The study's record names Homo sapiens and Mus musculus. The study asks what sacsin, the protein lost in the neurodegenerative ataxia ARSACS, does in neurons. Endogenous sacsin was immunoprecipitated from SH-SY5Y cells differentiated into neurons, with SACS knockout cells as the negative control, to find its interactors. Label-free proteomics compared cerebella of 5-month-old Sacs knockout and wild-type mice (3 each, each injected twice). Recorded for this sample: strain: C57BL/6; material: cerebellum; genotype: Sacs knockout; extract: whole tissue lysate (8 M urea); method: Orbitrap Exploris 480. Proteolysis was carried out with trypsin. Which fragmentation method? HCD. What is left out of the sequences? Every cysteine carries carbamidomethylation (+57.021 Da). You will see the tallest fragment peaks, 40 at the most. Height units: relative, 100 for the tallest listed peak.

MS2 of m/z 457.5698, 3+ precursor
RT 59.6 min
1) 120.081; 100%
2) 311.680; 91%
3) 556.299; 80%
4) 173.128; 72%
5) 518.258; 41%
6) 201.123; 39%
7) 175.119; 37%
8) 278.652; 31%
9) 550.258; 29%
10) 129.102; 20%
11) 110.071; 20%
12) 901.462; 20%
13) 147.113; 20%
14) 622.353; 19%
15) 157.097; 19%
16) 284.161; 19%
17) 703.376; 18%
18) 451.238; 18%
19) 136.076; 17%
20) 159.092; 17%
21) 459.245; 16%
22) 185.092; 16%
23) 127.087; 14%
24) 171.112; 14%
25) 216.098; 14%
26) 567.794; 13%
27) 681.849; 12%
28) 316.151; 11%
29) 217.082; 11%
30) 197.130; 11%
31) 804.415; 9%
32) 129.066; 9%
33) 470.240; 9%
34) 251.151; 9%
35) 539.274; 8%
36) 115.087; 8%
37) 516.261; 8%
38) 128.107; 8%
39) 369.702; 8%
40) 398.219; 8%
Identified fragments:
110.07 → imm(H)
120.08 → imm(F)
157.10 → a2
159.09 → imm(W)
175.12 → y1
185.09 → b2
197.13 → PV internal
278.65 → y4++
284.16 → b3
451.24 → y7++
459.25 → y3
470.24 → b4
539.27 → y4-NH3
556.30 → y4
804.42 → y6
901.46 → y7
Candidates, best first:
* SPVWPTFPFHR	0.99
Modified residues: none | Calculated monoisotopic mass: 1369.6931 Da | Precursor mass error: -4.1 ppm | Share of listed intensity explained: 46% | Backbone bonds with an ion: 7 of 10 | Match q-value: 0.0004